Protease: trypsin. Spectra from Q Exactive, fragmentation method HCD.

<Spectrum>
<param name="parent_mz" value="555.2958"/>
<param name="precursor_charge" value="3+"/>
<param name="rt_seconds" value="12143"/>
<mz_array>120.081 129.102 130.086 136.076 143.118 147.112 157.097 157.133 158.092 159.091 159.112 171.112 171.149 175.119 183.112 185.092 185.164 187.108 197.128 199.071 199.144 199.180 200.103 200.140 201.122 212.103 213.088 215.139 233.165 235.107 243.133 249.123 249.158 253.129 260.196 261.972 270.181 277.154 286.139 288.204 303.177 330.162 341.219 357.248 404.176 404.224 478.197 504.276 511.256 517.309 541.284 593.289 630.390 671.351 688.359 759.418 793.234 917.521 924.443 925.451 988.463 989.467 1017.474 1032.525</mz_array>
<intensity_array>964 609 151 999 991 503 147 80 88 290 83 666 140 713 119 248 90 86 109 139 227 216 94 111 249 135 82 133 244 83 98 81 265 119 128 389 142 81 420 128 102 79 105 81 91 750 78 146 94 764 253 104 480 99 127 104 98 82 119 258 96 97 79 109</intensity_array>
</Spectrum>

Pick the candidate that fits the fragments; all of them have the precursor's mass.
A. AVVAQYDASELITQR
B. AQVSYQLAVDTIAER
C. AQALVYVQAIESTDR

Answer: A

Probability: 0.99
Peak labels: immonium Y 136.076 | a2+ 143.118 | y1-NH3+ 158.092 | b2+ 171.112 | y1+ 175.119 | b3+ 270.181 | y2+ 303.177 | b4+ 341.219 | y3+ 404.224 | y4+ 517.309 | y5+ 630.390 | y9+ 1032.525